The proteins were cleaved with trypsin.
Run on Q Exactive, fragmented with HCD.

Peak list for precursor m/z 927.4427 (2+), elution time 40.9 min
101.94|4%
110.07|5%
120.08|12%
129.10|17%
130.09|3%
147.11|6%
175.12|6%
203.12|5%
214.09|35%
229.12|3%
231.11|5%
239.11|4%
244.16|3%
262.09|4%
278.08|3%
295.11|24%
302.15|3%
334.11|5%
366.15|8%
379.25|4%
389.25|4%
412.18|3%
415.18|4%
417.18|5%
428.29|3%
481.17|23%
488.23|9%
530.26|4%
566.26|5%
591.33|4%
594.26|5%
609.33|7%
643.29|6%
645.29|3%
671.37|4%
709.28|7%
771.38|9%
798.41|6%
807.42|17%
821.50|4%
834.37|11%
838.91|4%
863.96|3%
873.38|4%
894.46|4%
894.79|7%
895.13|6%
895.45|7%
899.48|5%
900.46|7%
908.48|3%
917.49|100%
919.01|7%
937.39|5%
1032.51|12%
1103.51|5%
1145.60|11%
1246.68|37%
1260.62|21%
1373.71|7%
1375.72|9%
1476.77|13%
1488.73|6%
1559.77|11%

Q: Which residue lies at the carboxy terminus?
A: K, lysine.

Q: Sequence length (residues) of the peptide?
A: The peptide is 16 residues long.

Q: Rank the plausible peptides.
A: FM[+15.9949]ADIDLDPGC[+57.0215]TLNKK
Certainty: very high

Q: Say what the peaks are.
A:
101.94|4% [?]
110.07|5% [?]
120.08|12% [imm. F]
129.10|17% [y1-H2O]
130.09|3% [y1-NH3]
147.11|6% [y1]
175.12|6% [?]
203.12|5% [?]
214.09|35% [?]
229.12|3% [DI internal]
231.11|5% [b2-CH4SO]
239.11|4% [?]
244.16|3% [?]
262.09|4% [C[+57.0215]T internal]
278.08|3% [?]
295.11|24% [b2]
302.15|3% [b3-CH4SO]
334.11|5% [M[+15.9949]AD internal]
366.15|8% [b3]
379.25|4% [?]
389.25|4% [y3]
412.18|3% [?]
415.18|4% [ADID internal]
417.18|5% [b4-CH4SO]
428.29|3% [?]
481.17|23% [b4]
488.23|9% [?]
530.26|4% [b5-CH4SO]
566.26|5% [a5]
591.33|4% [?]
594.26|5% [b5]
609.33|7% [?]
643.29|6% [PGC[+57.0215]TLN internal]
645.29|3% [b6-CH4SO]
671.37|4% [?]
709.28|7% [b6]
771.38|9% [y14-H2O(2+)]
798.41|6% [?]
807.42|17% [?]
821.50|4% [?]
834.37|11% [?]
838.91|4% [?]
863.96|3% [?]
873.38|4% [?]
894.46|4% [?]
894.79|7% [?]
895.13|6% [?]
895.45|7% [p-CH4SO(2+)]
899.48|5% [y8-H2O]
900.46|7% [y8-NH3]
908.48|3% [?]
917.49|100% [y8]
919.01|7% [?]
937.39|5% [b8]
1032.51|12% [y9]
1103.51|5% [?]
1145.60|11% [y10]
1246.68|37% [?]
1260.62|21% [y11]
1373.71|7% [y12]
1375.72|9% [?]
1476.77|13% [?]
1488.73|6% [y13]
1559.77|11% [y14]
Likely co-fragmented peptide: KIHTEPQLSAALEYVR [z=2] - 175.12 = y1 | 379.25 = b3 | 609.33 = b5 | 908.48 = y8 | 1246.68 = y11 | 1375.72 = y12 | 1476.77 = y13